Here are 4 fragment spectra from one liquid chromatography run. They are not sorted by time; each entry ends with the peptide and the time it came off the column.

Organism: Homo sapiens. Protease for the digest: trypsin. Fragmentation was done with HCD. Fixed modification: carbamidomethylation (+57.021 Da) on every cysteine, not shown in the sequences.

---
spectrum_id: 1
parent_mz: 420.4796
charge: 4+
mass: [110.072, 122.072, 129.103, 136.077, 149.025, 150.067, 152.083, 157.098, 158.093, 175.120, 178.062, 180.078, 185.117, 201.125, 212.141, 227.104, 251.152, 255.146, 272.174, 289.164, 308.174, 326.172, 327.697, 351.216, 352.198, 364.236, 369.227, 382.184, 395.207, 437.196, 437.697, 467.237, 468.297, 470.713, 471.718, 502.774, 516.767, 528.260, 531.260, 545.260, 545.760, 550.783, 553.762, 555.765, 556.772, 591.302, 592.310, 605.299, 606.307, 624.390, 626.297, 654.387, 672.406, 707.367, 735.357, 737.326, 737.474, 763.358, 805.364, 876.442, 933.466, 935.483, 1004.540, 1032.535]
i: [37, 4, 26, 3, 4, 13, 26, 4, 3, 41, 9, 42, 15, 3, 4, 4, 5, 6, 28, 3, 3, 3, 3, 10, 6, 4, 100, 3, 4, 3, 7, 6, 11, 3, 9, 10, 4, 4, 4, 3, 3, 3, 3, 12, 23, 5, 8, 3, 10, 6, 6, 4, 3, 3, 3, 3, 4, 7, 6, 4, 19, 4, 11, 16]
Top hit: (ac)-HPEVYHHLGVVPPR (99%)
Matched peaks:
- 110.072: immonium H
- 129.103: int GV-28
- 136.077: immonium Y
- 152.083: a1
- 157.098: int GV
- 158.093: y1-17
- 175.120: y1
- 180.078: b1
- 185.117: y3^2
- 227.104: int PE
- 251.152: int HL
- 255.146: y2-17
- 272.174: y2
- 308.174: int HLG
- 326.172: int PEV
- 351.216: y3-18
- 352.198: y3-17
- 369.227: y3
- 468.297: y4
- 471.718: b7^2
- 528.260: b8^2
- 556.772: b9^2
- 606.307: b10^2
- 624.390: y6
- 626.297: int PEVYH
- 737.474: y7
- 763.358: int PEVYHH
- 805.364: b6
RT: 34.2 min

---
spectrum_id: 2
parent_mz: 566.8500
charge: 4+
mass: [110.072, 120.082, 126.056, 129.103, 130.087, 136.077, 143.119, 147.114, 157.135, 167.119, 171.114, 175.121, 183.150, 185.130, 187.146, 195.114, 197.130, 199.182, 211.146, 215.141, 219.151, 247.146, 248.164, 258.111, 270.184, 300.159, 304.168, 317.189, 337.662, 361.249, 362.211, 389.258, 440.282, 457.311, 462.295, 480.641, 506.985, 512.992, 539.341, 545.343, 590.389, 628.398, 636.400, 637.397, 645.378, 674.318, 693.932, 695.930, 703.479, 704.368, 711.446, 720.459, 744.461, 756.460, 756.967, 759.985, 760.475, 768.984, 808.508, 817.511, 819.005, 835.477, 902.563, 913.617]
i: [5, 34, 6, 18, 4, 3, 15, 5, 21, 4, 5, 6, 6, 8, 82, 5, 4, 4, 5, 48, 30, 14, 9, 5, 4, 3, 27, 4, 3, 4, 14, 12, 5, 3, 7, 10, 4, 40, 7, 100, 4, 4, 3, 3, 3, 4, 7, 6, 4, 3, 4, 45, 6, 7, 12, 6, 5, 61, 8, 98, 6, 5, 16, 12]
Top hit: TLFVGLPPPADRLAILKTITK (90%)
Matched peaks:
- 120.082: immonium F
- 129.103: y1-18
- 130.087: y1-17
- 143.119: int GL-28
- 147.114: y1
- 157.135: int LA-28
- 167.119: int PP-28
- 171.114: int GL
- 183.150: int LP-28
- 185.130: int LA
- 187.146: a2
- 195.114: int PP
- 197.130: b2-18
- 211.146: int LP
- 215.141: b2
- 219.151: int FV-28
- 247.146: int FV
- 248.164: y2
- 270.184: int VGL
- 304.168: int FVG
- 361.249: y3
- 362.211: b3
- 462.295: y4
- 480.641: y13^3
- 512.992: y14^3
- 545.343: y15^3
- 590.389: y5
- 703.479: y6
- 711.446: y13-18^2
- 720.459: y13^2
- 759.985: y14-18^2
- 760.475: y14-17^2
- 768.984: y14^2
- 808.508: y15-18^2
- 817.511: y15^2
- 902.563: y17^2
RT: 62.7 min

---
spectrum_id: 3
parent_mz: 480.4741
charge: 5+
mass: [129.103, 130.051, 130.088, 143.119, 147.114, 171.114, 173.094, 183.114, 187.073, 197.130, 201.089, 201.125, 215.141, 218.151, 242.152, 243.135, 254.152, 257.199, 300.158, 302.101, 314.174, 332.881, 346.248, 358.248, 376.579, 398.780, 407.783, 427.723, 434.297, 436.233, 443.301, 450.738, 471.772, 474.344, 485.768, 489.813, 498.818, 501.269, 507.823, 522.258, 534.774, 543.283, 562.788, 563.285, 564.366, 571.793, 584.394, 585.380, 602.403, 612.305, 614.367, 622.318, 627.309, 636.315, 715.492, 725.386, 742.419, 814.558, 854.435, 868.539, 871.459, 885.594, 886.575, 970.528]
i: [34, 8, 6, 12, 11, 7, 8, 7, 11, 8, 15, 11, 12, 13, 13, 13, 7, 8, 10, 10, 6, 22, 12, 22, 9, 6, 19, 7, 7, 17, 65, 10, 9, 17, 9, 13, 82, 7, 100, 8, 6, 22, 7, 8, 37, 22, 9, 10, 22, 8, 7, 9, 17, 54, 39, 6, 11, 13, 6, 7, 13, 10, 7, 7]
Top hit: KKEDLQEVDGEIEAVLQKKAK (99%)
Matched peaks:
- 129.103: b2^2
- 130.088: y1-17
- 143.119: int AV-28
- 147.114: y1
- 171.114: int AV
- 173.094: int EA-28
- 187.073: int GE
- 201.089: int EA
- 201.125: y2-17
- 215.141: int EI-28
- 218.151: y2
- 242.152: int LQ
- 243.135: int EI
- 257.199: b2
- 300.158: int GEI
- 302.101: int DGE
- 314.174: int IEA
- 346.248: y3
- 358.248: y6^2
- 376.579: y10^3
- 407.783: y7^2
- 427.723: b7-17^2
- 436.233: b7^2
- 443.301: y8^2
- 474.344: y4
- 485.768: b8^2
- 498.818: y9-18^2
- 501.269: b4
- 507.823: y9^2
- 534.774: b9-17^2
- 543.283: b9^2
- 562.788: b10-18^2
- 563.285: b10-17^2
- 564.366: y10^2
- 571.793: b10^2
- 585.380: y5-17
- 602.403: y5
- 627.309: b11-18^2
- 636.315: b11^2
- 715.492: y6
- 725.386: b6-17
- 742.419: b6
- 814.558: y7
- 854.435: b7-17
- 871.459: b7
- 885.594: y8
- 970.528: b8
RT: 47.9 min

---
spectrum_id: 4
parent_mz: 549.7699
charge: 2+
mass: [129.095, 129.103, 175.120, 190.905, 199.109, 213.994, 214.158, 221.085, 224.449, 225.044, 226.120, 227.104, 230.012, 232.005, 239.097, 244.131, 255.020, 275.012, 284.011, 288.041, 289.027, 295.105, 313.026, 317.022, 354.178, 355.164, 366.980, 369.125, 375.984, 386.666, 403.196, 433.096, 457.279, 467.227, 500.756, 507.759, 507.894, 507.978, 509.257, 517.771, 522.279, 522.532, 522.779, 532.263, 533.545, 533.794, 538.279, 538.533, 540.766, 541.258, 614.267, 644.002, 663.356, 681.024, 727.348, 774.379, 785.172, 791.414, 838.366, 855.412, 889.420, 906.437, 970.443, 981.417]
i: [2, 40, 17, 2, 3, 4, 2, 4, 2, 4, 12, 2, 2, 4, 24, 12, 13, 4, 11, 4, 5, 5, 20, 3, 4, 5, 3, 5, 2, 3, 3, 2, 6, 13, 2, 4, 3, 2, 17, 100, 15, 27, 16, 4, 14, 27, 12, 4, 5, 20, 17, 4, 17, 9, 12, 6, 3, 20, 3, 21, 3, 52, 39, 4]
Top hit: KDQIM(ox)YER (99%)
Matched peaks:
- 175.120: y1
- 226.120: b2-18
- 227.104: b2-17
- 244.131: b2
- 354.178: b3-18
- 355.164: b3-17
- 467.227: y3
- 517.771: prec-64^2
- 540.766: prec-18^2
- 541.258: prec-17^2
- 614.267: y4
- 727.348: y5
- 791.414: y6-64
- 855.412: y6
- 906.437: y7-64
- 970.443: y7
RT: 23.0 min